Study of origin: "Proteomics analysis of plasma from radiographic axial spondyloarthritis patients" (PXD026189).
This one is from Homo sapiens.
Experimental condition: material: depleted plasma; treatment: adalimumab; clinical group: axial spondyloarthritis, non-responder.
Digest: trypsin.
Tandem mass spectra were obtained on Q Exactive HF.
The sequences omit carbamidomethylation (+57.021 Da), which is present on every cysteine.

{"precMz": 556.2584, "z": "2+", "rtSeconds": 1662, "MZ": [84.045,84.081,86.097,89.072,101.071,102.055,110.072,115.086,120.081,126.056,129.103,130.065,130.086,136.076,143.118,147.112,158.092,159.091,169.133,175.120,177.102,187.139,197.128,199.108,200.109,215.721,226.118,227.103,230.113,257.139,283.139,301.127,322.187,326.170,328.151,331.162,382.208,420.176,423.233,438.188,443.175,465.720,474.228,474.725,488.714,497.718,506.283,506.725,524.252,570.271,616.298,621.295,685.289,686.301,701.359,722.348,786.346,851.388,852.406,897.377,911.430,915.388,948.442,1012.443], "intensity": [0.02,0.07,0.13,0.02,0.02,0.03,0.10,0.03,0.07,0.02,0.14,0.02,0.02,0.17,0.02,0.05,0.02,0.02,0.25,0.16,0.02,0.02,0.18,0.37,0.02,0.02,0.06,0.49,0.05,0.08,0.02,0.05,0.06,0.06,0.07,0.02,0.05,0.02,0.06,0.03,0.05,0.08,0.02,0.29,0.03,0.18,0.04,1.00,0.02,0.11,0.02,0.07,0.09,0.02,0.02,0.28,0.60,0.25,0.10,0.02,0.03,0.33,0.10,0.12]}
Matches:
1) VPQ[Deamidated]TDM[Oxidation]TFR - secure, 99%
Modified residues: deamidation on Q3 and oxidation on M6 | Formula: C47H74N12O17S | Monoisotopic mass: 1110.5016 Da | Intensity explained: 74% | Protein match: Apolipoprotein B-100 (APOB, P04114) | Residues: 1216-1224 | Taxon: Homo sapiens | Residues whose order the peaks leave open: T4-D5
Fragment annotation: 506.73 -> y8++, 786.35 -> y6, 227.10 -> int PQ[Deamidated], 199.11 -> int PQ[Deamidated]-CO, 915.39 -> y7, 474.73 -> y8-CH4SO++, 722.35 -> y6-CH4SO, 851.39 -> y7-CH4SO, 169.13 -> a2, 197.13 -> b2, 497.72 -> y8-H2O++, 175.12 -> y1, 1012.44 -> y8, 570.27 -> y4, 948.44 -> y8-CH4SO, 120.08 -> F immonium, 328.15 -> int PQ[Deamidated]T, 621.30 -> y5-CH4SO, 322.19 -> y2, 326.17 -> b3, 423.23 -> y3, 443.18 -> int PQ[Deamidated]TD, 158.09 -> y1-NH3, 897.38 -> y7-H2O